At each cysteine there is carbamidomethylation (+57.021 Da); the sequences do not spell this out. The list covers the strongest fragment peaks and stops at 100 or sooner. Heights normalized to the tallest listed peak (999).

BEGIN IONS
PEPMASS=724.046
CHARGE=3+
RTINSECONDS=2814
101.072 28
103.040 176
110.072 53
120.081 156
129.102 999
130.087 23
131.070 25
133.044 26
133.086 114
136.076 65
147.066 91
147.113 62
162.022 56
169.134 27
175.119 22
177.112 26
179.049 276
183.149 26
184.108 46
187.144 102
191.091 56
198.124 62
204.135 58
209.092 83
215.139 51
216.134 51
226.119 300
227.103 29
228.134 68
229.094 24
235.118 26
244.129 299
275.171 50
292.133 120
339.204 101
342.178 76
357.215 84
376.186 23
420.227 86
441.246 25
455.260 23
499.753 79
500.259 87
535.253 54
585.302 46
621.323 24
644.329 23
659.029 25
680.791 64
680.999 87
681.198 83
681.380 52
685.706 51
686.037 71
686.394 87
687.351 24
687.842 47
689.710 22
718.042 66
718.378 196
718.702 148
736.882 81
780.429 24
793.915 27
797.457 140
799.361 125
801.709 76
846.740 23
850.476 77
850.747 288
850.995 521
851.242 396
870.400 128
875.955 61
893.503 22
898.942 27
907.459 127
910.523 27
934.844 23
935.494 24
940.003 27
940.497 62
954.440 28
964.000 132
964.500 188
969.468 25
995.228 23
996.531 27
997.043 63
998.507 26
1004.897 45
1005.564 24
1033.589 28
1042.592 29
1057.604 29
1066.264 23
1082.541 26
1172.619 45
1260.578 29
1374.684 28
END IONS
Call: DKLNNLVLFDKATYDKLC (99%)
PTMs: only the fixed ones | Formula: C97H156N24O30S | Theoretical neutral mass: 2169.1140 Da | Explained intensity: 44% | From protein: Small ribosomal subunit protein eS25 (RPS25, P62851) | Residues: 42-59 | Protein's organism: Homo sapiens | Order not fixed by the main ion series: T13-Y14
Marked peaks:
- b(2)-H2O, 226.119
- b(2), 244.129
- y(1), 179.049
- parent-NH3+++, 718.378
- y(16)++ isotope, 964.500
- imm. F, 120.081
- b(7), 797.457
- y(16)++, 964.000
- y(7), 870.400
- y(15)++, 907.459
- y(6), 799.361
- y(2), 292.133
- b(3)-H2O, 339.204
- b(12)++, 686.394
- y(8)++ isotope, 500.259
- y(3), 420.227
- b(3), 357.215
- y(12)++, 736.882
- y(8)++, 499.753
- internal LNN, 342.178
- y(17)+++ isotope, 686.037
- parent-H2O+++, 718.042
- imm. Y, 136.076
- b(15)++, 875.955
- y(4), 535.253
- a(2), 216.134
- y(17)+++, 685.706
- b(5), 585.302
- b(10), 1172.619
- y(10), 1260.578
- b(2)-NH3, 227.103
- b(9), 1057.604
- b(8), 910.523
- y(15)-NH3++, 898.942
- b(17)++, 996.531
- b(16)++, 940.003
- imm. C(cam), 133.044
- y(8), 998.507
- internal NNLV, 441.246
- y(11)++, 687.351
- b(7)-NH3, 780.429
- internal LNNL, 455.260
- internal LFD, 376.186
- b(8)-NH3, 893.503

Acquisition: The sample is from Homo sapiens. Conditions of this sample: strain: HEK293T; medium: DMEM with 10% fetal calf serum and 2 mM glutamine; method: Q Exactive, HCD, label-free. Fragment ions were generated by HCD.